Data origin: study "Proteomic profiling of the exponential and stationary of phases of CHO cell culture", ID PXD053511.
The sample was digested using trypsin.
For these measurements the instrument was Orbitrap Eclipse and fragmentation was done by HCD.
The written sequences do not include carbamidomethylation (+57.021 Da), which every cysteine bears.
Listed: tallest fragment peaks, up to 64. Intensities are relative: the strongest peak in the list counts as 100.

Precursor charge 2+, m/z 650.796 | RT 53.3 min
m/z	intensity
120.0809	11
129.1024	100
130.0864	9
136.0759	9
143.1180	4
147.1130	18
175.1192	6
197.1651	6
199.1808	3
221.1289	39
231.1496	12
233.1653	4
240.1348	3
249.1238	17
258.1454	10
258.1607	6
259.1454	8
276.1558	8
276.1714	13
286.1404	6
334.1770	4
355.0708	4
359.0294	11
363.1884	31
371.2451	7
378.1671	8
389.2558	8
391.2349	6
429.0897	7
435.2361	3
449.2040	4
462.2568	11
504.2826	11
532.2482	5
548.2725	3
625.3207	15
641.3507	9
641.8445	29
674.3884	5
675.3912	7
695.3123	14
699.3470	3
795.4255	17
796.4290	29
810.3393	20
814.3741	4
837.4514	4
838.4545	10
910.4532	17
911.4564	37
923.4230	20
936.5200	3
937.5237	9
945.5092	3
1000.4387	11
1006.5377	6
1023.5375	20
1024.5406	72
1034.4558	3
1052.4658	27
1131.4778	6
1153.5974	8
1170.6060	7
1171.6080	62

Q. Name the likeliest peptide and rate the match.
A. TFELDYNQDR
Confidence: 0.99
Next best: -

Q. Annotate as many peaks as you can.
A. 120.0809: imm. F | 136.0759: imm. Y | 175.1192: y1 | 221.1289: a2 | 249.1238: b2 | 378.1671: b3 | 532.2482: y4 | 695.3123: y5 | 810.3393: y6 | 923.4230: y7 | 1034.4558: y8-18 | 1052.4658: y8

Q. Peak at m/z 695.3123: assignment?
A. The ion at m/z 695.3123 is y5, corresponding to the last 5 residues (YNQDR), charge 1+.

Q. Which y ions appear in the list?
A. y1, y4, y5, y6, y7 and y8.